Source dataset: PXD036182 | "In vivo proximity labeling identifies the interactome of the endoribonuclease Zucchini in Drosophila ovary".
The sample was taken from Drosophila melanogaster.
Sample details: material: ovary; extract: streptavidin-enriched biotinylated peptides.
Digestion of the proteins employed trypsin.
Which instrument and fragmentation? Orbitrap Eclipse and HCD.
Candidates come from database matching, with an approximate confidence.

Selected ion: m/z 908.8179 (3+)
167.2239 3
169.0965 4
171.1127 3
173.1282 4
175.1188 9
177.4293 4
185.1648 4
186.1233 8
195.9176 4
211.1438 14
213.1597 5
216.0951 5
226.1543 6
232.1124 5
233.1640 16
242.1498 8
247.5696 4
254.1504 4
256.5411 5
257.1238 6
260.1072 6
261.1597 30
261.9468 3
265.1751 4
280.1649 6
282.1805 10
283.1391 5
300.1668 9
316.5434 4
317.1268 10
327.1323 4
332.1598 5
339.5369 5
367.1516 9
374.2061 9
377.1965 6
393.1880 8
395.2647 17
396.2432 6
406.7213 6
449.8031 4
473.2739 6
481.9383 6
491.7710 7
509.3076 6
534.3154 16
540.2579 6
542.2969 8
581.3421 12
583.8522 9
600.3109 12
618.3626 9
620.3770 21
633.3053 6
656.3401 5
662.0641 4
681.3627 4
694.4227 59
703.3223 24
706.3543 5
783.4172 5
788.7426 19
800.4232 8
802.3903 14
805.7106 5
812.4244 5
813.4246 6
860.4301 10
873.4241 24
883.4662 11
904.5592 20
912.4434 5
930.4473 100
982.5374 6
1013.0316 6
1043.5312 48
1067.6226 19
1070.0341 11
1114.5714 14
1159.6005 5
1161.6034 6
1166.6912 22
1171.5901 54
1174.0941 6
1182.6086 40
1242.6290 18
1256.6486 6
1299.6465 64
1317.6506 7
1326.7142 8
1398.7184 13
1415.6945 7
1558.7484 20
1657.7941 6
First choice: [Carbamidomethyl]-KNPALIPLYVC[Carbamidomethyl]VGAGAIGAVYYMAR
Certainty: likely
Next best: K[Carbamidomethyl]NPALIPLYVC[Carbamidomethyl]VGAGAIGAVYYMAR, long shot
The peaks do not settle the modification site.
Source protein: GEO09626p1 (ND-MLRQ, Q8SYJ2)
Species: Drosophila melanogaster
Precursor neutral mass: 2723.432 Da
Peak labels for the first candidate:
169.10: int. PA
171.11: int. IG
175.12: y1+
186.12: b1+
211.14: int. IP
232.11: int. VC[Carbamidomethyl]-CO
242.15: int. GAI
257.12: int. GAGA
260.11: int. VC[Carbamidomethyl]
282.18: int. PAL
283.14: b2-NH3+
300.17: b2+
317.13: int. C[Carbamidomethyl]VG
327.13: int. YY
374.21: int. PLY
377.20: y3+
393.19: y6-NH3++
395.26: int. PALI
396.24: b7++
473.27: int. PLYV
534.32: b9++
540.26: y4+
581.34: b5+
583.85: b10++
633.31: int. PLYVC[Carbamidomethyl]
694.42: b6+
703.32: y5+
802.39: y6+
873.42: y7+
904.56: b8+
930.45: y8+
1043.53: y9+
1067.62: b9+
1114.57: y10+
1166.69: b10+
1171.59: y11+
1242.63: y12+
1299.65: y13+
1326.71: b11+
1398.72: y14+
1558.75: y15+